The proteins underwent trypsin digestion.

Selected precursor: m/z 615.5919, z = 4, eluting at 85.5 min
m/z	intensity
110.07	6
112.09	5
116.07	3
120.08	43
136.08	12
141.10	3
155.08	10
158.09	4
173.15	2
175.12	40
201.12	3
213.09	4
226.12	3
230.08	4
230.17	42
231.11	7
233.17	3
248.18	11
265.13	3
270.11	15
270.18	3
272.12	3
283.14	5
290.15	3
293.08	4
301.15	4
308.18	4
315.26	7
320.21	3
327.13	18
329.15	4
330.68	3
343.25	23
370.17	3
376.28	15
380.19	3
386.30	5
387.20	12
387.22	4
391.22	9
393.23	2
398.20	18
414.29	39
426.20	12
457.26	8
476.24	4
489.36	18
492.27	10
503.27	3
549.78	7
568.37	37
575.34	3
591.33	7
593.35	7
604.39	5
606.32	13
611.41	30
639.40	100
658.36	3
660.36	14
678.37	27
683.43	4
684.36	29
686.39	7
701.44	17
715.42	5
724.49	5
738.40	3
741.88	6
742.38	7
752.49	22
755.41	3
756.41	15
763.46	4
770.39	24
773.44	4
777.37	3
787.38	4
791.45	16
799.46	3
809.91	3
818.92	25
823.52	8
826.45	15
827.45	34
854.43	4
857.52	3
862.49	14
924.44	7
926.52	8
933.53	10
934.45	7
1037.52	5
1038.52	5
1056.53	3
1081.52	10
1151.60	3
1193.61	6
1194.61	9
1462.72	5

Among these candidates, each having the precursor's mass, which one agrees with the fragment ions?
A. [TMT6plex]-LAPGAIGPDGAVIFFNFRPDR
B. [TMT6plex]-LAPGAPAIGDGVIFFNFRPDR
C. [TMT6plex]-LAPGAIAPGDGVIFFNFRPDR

C - [TMT6plex]-LAPGAIAPGDGVIFFNFRPDR. Counting the matched b and y ions gives 12 for A, 13 for B and 17 for C.

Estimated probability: 0.99
What each peak is: 175.12 y1 | 290.15 y2 | 387.20 y3 | 476.24 y7^2+ | 549.78 y8^2+ | 606.32 y9^2+ | 684.36 y11^2+ | 741.88 y12^2+ | 770.39 y13^2+ | 818.92 y14^2+ | 854.43 y15^2+ | 343.25 b1 | 414.29 b2 | 568.37 b4 | 639.40 b5 | 752.49 b6 | 823.52 b7 | 158.09 y1-NH3 | 370.17 y3-NH3 | 787.38 y6-NH3 | 934.45 y7-NH3 | 1081.52 y8-NH3 | 1193.61 y9-H2O | 1194.61 y9-NH3 | 809.91 y14-H2O^2+ | 315.26 a1 | 386.30 a2 | 611.41 a5 | 724.49 a6 | 155.08 internal-PG | 213.09 internal-PD | 226.12 internal-APG | 230.08 internal-GDG | 270.11 internal-PGD | 270.18 internal-GVI | 272.12 internal-DGV | 327.13 internal-PGDG | 329.15 internal-GDGV | 426.20 internal-PGDGV | 112.09 imm R-NH3 | 120.08 imm F | 230.17 tag ion | 742.38 y12^2+ isotope